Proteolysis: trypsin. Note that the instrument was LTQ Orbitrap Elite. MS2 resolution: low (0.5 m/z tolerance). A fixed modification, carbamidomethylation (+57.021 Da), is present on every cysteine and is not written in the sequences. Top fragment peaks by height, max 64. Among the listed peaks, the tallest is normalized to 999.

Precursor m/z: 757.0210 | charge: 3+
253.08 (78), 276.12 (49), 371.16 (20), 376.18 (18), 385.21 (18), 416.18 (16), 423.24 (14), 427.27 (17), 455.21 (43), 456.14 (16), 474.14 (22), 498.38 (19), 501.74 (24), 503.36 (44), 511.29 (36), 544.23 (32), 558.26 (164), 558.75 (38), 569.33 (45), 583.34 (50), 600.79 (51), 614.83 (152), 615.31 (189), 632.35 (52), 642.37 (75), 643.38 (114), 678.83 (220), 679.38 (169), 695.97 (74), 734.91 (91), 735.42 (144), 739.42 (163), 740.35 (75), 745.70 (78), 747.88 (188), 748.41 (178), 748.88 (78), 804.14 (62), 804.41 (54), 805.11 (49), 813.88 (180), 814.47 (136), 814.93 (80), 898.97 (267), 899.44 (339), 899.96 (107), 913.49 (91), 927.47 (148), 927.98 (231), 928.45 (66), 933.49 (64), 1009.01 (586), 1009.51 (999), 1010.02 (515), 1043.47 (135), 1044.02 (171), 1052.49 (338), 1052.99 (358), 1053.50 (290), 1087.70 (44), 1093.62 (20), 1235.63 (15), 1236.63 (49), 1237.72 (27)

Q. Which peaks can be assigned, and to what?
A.
* 253.08 = y2 +SF
* 416.18 = y3 +Y
* 643.38 = y6 +GLG
* 913.49 = y9 +GNV
* 569.33 = b4
* 371.16 = b6²⁺ +GD
* 501.74 = b8²⁺ +FN
* 558.26 = b9²⁺ +L
* 614.83 = b10²⁺ +L
* 678.83 = b11²⁺ +Q
* 813.88 = b14²⁺ +GNV
* 898.97 = b16²⁺ +GL
* 927.47 = b17²⁺ +G
* 1009.01 = b18²⁺ +Y
* 1052.49 = b19²⁺ +S
* 455.21 = y4-H2O
* 1043.47 = b19-H2O²⁺
* 456.14 = y4-H2O M+1

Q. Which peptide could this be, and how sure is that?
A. YMHHGDFNLLQGNVGLGYSF
Confidence in the match: confident

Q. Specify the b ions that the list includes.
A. b4, b6, b8, b9, b10, b11, b14, b16, b17, b18 and b19.